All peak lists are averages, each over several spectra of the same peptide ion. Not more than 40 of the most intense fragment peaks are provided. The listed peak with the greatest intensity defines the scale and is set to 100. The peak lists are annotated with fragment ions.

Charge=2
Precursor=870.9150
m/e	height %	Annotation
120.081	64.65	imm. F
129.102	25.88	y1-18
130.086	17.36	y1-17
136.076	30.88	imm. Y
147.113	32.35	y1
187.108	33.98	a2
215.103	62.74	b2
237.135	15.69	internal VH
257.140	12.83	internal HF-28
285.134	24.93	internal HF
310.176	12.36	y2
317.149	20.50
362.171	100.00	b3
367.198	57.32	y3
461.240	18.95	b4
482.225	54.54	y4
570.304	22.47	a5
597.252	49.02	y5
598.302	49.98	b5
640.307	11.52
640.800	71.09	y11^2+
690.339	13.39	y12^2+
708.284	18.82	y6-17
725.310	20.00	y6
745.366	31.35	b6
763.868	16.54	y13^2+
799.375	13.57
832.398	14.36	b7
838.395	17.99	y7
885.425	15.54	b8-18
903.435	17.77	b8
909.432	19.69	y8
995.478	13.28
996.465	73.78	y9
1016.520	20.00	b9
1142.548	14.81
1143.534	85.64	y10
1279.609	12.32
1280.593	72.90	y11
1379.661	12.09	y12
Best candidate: DVFVHFSAIQN[Deamidated]DGYK
Certainty: secure, 99%
Mods: deamidation on N11
Chemical formula: C80H113N19O25
Intensity explained: 93%
Cleavages seen: 13 of 14
Protein: Cold shock protein CspA (cspA, P0A9X9)
Location: 29-43
Order not fixed by the main ion series: D1-V2

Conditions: The biological source of the sample is Escherichia coli. Spectra were acquired by HCD fragmentation.